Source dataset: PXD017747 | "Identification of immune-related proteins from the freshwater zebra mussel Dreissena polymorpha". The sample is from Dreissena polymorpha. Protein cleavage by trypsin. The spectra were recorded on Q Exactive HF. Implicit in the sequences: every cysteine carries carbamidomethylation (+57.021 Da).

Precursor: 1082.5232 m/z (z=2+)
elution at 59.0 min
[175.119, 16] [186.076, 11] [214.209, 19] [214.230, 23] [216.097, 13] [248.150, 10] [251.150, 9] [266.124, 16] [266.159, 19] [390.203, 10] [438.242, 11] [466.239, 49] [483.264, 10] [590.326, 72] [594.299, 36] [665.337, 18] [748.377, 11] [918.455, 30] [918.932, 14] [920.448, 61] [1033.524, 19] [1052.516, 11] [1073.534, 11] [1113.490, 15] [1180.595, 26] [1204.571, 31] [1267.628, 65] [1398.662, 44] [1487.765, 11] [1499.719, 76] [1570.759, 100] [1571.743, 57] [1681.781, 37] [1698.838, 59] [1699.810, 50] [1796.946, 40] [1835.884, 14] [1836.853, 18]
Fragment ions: y16 1570.759 | y15 1499.719 | y6 590.326 | y13 1267.628 | y10 920.448 | y17 1698.838 | b4 466.239 | y14 1398.662 | y17-NH3 1681.781 | b5 594.299 | y18²⁺ 918.455 | y12 1180.595 | y11 1033.524 | b6 665.337 | HQ internal 266.124 | y1 175.119 | y18 1835.884 | b2 216.097 | prec-H2O²⁺ 1073.534 | b7-H2O 748.377 | a4 438.242 | y4 390.203 | IH internal 251.150
Proposed peptides:
* NTIHQATMSFISAGDISGTGR, 99%
Mods: none | Chemical formula: C90H146N28O32S | Theoretical neutral mass: 2163.0379 Da | Share of listed intensity explained: 70% | Bond coverage: 13 of 20 | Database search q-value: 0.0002 | Neutral mass: 2163.032 Da